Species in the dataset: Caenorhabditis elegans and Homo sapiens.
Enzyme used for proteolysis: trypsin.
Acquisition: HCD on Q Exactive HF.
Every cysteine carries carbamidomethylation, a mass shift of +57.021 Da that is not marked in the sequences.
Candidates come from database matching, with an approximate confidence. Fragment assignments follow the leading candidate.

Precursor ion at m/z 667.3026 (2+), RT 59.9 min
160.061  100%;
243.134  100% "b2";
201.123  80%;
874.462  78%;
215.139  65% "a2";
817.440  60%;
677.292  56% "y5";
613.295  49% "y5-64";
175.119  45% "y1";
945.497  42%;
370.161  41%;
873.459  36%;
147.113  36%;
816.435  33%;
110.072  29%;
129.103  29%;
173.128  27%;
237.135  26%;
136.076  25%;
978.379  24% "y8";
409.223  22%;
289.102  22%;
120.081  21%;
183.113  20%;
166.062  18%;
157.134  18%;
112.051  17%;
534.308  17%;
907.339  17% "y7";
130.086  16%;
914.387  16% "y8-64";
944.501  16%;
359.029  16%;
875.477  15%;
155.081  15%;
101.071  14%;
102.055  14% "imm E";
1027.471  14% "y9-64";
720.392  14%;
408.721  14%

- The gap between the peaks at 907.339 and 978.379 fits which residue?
  They sit 71.040 apart, and that matches alanine (A) (residue mass 71.037).

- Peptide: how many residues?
  It contains 11 residues.

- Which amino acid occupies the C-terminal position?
  R, arginine.

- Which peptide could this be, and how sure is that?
  1) IEIADDPEM[Oxidation]ER: 0.99

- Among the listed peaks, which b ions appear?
  b2.

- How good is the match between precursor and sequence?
  The error is +2.9 ppm relative to the theoretical m/z of 667.3006.